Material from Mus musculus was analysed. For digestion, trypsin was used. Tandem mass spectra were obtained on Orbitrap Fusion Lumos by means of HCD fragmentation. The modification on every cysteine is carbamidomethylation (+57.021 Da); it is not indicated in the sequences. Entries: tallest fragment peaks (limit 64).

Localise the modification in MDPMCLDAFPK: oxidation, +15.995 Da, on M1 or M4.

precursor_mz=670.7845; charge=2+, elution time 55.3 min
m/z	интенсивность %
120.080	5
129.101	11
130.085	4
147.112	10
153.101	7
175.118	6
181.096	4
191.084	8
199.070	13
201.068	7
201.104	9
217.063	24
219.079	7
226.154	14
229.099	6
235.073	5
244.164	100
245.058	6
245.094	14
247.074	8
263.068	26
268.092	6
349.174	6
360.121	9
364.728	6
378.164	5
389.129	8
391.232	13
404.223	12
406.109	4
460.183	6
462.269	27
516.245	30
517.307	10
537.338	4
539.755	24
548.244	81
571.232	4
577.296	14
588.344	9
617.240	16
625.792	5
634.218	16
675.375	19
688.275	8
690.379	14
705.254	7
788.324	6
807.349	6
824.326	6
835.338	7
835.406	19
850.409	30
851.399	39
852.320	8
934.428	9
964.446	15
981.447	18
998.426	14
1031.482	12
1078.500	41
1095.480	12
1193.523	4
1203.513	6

The signal assigned to b2 at 263.068, y9 2+ at 539.755 and y9 at 1078.500 is compatible with M1 and not with M4. Site: M1. Peptide: M(+15.99)DPMCLDAFPK.

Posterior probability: 99%
Peak assignments: Imm-F at 120.08, y1-H2O at 129.10, y1-NH3 at 130.09, y1 at 147.11, b2-CH4SO at 199.07, y2-H2O at 226.15, a2 at 235.07, y2 at 244.16, b2-H2O at 245.06, b2 at 263.07, b3 at 360.12, PMC internal at 389.13, y3 at 391.23, CLDA internal at 460.18, y4 at 462.27, y9 2+ at 539.76, y5 at 577.30, PMCLD internal at 617.24, PMCLDA internal at 688.28, y6 at 690.38, y7 at 850.41, y8 at 981.45, y9 at 1078.50, y10 at 1193.52